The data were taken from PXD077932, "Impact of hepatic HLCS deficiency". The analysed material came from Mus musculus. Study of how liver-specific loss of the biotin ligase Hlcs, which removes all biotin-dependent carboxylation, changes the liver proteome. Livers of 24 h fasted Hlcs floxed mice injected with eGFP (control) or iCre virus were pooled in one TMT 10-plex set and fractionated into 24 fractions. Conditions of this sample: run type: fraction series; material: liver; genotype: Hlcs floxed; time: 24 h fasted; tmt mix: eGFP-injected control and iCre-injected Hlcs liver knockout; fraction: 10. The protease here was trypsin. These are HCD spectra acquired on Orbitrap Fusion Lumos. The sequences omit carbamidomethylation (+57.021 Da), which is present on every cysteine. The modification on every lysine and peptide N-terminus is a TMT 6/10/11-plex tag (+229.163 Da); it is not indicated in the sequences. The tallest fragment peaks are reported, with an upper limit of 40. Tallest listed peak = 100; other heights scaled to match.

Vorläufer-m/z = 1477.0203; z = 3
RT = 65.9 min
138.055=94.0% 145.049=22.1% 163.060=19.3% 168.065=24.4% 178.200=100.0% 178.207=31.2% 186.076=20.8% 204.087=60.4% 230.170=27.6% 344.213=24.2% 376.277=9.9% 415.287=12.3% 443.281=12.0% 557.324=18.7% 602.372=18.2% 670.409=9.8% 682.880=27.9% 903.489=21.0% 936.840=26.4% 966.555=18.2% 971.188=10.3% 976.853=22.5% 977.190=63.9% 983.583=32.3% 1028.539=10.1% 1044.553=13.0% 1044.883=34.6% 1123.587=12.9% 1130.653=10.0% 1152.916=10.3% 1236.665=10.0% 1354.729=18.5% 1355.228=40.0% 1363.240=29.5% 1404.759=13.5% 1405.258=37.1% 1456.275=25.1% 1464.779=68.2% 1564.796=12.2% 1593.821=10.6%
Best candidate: no reliable match
Measured neutral mass: 4428.039 Da